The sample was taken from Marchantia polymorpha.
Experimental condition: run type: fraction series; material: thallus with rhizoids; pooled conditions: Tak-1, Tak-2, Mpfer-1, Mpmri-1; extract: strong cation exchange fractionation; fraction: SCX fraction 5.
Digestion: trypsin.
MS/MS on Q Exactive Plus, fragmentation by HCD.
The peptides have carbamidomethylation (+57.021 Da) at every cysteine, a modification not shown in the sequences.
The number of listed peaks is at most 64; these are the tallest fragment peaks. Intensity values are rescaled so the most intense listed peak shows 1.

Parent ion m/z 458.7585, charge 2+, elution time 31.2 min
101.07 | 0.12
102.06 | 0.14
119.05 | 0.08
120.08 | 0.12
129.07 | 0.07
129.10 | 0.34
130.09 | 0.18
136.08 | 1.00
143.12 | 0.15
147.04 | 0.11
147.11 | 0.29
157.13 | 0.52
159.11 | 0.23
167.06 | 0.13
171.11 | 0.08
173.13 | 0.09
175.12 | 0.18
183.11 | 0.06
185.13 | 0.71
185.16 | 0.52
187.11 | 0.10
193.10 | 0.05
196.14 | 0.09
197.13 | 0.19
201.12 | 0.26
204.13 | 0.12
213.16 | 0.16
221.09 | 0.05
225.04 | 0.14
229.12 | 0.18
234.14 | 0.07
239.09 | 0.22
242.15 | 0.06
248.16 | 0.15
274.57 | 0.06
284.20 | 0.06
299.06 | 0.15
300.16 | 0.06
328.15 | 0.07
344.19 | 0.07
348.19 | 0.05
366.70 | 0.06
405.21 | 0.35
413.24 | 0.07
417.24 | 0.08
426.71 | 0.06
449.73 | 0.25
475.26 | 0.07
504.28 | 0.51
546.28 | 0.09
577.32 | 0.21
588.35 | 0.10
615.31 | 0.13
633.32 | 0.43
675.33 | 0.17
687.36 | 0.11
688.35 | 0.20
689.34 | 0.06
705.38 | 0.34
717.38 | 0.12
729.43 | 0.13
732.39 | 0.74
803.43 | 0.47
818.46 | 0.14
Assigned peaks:
  147.11 y1+ +K
  204.13 y2+ +G
  348.19 y4+ +GS
  405.21 y5+ +G
  504.28 y6+ +V
  633.32 y7+ +E
  732.39 y8+ +V
  366.70 y8++
  803.43 y9+ +A
  185.13 b2+ +IA
  284.20 b3+ +V
  413.24 b4+ +E
  129.10 y1-H2O+
  130.09 y1-NH3+
  187.11 y2-NH3+
  615.31 y7-H2O+
  157.13 a2+
  300.16 internal AVE
  102.06 E immonium
Sequences that fit:
- IAVEVGGSGK: 99%
Modifications: none
Calculated mass: 915.5025 Da
Precursor mass error: -0.1 ppm
Share of listed intensity explained: 43%
Cleavages seen: 8 of 9
Source protein: Glycosyltransferase (AXG93_1403s1010, A0A176VGQ3)
Protein's organism: Marchantia polymorpha
Precursor neutral mass: 915.502 Da
Order not fixed by the main ion series: G7-S8